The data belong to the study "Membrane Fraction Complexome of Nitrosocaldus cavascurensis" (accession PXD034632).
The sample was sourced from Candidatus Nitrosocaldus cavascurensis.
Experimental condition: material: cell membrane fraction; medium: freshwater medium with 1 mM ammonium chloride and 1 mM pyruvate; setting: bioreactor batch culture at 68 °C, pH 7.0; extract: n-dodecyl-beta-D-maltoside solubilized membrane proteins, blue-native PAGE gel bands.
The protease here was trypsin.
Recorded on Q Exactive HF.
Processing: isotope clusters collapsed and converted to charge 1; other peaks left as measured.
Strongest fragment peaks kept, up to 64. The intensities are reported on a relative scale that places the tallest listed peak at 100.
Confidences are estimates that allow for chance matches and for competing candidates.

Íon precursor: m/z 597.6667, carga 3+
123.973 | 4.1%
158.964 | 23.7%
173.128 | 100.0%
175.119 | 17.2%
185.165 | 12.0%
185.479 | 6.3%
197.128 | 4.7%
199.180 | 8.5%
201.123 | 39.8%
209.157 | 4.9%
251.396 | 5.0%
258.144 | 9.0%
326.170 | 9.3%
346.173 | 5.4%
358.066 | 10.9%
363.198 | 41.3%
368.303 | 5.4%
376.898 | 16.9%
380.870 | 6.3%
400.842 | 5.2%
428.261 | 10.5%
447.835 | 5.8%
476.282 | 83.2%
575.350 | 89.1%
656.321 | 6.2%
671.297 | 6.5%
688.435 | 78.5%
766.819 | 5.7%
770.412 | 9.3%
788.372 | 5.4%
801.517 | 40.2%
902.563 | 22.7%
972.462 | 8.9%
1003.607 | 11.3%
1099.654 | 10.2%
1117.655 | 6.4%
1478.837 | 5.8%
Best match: SIGSSELNTTLLVISTR
Confidence: confident
PTMs: none; Precursor mass error: -0.2 ppm; Explained intensity: 78%; Backbone bonds with an ion: 11 of 16; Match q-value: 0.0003; Source protein: A-type ATP synthase subunit I (NCAV_0070, A0A2K5ANQ4); Position in protein: 181-197; Protein's organism: Candidatus Nitrosocaldus; Precursor neutral mass: 1789.978 Da
Identified fragments:
* 175.12 = y1
* 363.20 = y3
* 476.28 = y4
* 575.35 = y5
* 688.44 = y6
* 801.52 = y7
* 902.56 = y8
* 1003.61 = y9
* 1117.66 = y10
* 201.12 = b2
* 258.14 = b3
* 788.37 = b8
* 346.17 = y3-NH3
* 1099.65 = y10-H2O
* 656.32 = b7-H2O
* 972.46 = b10-H2O
* 173.13 = a2